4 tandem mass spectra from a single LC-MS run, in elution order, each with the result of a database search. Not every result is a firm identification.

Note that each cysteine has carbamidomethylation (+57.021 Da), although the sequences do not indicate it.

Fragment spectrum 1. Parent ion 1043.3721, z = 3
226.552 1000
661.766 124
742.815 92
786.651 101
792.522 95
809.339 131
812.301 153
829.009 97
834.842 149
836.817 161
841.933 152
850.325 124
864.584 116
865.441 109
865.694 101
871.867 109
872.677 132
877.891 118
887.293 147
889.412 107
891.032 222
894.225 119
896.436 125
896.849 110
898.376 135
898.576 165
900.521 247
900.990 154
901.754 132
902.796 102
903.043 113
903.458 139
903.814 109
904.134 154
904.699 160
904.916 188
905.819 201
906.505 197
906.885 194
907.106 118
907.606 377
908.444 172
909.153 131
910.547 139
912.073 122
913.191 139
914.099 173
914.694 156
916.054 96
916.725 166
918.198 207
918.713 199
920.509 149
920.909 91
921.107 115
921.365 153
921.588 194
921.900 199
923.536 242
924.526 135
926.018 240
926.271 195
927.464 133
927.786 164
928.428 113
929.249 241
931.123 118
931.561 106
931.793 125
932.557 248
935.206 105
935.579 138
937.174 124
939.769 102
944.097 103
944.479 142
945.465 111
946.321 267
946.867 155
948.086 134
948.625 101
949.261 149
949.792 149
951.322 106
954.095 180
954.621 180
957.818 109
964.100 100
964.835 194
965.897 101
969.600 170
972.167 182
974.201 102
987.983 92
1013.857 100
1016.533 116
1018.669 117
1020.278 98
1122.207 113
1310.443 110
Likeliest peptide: no reliable match

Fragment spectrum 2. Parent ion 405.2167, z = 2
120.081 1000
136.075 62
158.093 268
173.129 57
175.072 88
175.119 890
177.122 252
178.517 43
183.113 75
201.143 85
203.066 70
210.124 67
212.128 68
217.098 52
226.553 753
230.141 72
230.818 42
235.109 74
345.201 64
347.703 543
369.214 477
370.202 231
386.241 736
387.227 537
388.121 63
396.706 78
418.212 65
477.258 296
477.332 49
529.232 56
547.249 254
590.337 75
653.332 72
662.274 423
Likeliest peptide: unassigned

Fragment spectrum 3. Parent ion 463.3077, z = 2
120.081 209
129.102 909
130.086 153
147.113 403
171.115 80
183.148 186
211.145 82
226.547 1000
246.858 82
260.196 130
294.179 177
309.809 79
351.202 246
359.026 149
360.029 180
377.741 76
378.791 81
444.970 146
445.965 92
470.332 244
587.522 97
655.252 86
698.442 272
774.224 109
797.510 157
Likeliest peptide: KVVEPLLK (0.95)
Bonds covered: 5 of 7 | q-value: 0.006 | From protein: Chaperonin GroEL (groEL, A0A1M7RV09)
Peak assignments: 129.102 y1-H2O, 130.086 y1-NH3, 147.113 y1, 211.145 b2-NH3, 260.196 y2, 470.332 y4, 698.442 y6, 797.510 y7

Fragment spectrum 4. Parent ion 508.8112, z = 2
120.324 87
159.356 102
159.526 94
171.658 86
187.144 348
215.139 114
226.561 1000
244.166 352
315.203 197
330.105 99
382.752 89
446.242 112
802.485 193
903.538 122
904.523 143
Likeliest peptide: ITLNFLAPK (0.90)
Bonds covered: 4 of 8 | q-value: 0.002 | From protein: FecR family protein (SAMN02745226_00216, A0A1M7RVH0)
Peak assignments: 187.144 a2, 215.139 b2, 244.166 y2, 315.203 y3, 446.242 NFLA internal, 802.485 y7, 903.538 y8

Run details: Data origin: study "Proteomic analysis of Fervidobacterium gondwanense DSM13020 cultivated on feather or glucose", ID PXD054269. Taxonomy: Fervidobacterium gondwanense DSM 13020. Sample details: strain: DSM 13020; genome: CP126501. The protease here was trypsin. Instrument | Orbitrap Exploris 480.